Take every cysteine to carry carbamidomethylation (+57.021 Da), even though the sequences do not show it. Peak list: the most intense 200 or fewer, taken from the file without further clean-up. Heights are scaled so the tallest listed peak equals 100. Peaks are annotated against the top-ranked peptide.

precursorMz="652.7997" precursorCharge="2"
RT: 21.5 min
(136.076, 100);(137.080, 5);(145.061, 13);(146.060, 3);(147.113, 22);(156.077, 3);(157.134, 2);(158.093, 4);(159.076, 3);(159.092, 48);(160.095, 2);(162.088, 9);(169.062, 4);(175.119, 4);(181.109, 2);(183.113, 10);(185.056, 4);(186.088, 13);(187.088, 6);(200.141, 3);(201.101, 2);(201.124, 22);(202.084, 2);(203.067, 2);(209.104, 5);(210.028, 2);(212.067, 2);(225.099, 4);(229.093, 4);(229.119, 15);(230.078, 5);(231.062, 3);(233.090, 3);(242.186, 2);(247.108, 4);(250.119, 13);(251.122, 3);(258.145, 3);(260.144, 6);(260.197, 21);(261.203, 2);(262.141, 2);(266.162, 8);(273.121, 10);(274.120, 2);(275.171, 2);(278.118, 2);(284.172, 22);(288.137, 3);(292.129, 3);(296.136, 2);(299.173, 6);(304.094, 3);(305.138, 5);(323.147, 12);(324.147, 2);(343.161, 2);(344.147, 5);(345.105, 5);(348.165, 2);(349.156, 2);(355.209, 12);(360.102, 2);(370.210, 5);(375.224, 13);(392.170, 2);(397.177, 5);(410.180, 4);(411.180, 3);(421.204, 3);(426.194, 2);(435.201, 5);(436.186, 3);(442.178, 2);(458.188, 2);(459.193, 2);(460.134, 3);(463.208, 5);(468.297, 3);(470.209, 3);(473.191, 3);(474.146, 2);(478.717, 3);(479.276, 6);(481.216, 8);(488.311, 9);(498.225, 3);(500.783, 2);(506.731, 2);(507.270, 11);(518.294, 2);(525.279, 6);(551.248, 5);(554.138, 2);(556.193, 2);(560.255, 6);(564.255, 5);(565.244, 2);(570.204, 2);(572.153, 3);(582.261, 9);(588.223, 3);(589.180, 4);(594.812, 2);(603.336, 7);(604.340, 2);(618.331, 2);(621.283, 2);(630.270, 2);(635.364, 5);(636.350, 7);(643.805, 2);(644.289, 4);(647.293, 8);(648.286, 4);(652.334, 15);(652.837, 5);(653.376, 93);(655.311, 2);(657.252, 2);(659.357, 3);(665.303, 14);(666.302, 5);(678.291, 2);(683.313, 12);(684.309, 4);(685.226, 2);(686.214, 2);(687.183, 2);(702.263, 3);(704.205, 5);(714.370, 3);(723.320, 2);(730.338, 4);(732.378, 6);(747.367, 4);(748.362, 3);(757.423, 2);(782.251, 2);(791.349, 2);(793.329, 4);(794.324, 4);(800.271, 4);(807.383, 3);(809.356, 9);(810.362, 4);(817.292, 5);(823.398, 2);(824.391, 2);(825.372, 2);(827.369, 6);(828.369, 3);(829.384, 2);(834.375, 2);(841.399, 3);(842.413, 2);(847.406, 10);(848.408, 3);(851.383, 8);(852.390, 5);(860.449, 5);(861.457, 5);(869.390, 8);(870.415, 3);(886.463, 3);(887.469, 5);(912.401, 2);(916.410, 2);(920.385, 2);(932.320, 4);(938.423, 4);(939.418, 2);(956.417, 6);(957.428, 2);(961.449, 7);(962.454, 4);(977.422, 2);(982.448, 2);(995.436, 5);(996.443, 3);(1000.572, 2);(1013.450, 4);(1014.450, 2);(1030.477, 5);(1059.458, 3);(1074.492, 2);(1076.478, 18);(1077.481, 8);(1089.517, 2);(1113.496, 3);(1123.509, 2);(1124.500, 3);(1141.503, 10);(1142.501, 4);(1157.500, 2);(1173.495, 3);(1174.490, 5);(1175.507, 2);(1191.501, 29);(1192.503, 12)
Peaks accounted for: {"147.113": "y1", "260.197": "y2", "375.224": "y3", "488.311": "y4", "603.336": "y5", "732.378": "y6", "847.406": "y7", "961.449": "y8", "1076.478": "y9", "1191.501": "y10", "229.119": "b2", "344.147": "b3", "458.188": "b4", "702.263": "b6", "817.292": "b7", "242.186": "y2-H2O", "714.370": "y6-H2O", "1059.458": "y9-NH3", "1173.495": "y10-H2O", "556.193": "b5-NH3", "685.226": "b6-NH3", "201.124": "a2", "644.289": "prec-NH3++", "345.105": "DDN internal", "360.102": "DED internal", "460.134": "DDND internal", "473.191": "DEDI internal", "474.146": "DNDE internal", "261.203": "y2 iso1", "604.340": "y5 iso1", "848.408": "y7 iso1", "962.454": "y8 iso1", "1077.481": "y9 iso1", "1192.503": "y10 iso1"}
First choice: IDDNDEDIDIK (prob. 99%)
Chemical formula: C53H85N13O25 | Calculated monoisotopic mass: 1303.5780 Da | Precursor error: +5.3 ppm | Stretches of unproven order: none

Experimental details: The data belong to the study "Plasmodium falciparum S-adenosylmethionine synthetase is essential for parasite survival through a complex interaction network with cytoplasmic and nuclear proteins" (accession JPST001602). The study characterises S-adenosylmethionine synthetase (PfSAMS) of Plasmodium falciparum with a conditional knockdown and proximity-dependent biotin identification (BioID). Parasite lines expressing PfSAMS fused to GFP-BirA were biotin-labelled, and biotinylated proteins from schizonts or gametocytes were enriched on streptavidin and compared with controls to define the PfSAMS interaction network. Recorded for this sample: organism: Plasmodium falciparum; strain: NF54; extract: streptavidin pull-down of biotinylated proteins; method: nanoLC-MS/MS Orbitrap Exploris 480 DDA positive mode. For digestion, trypsin was used. Frag. method: HCD.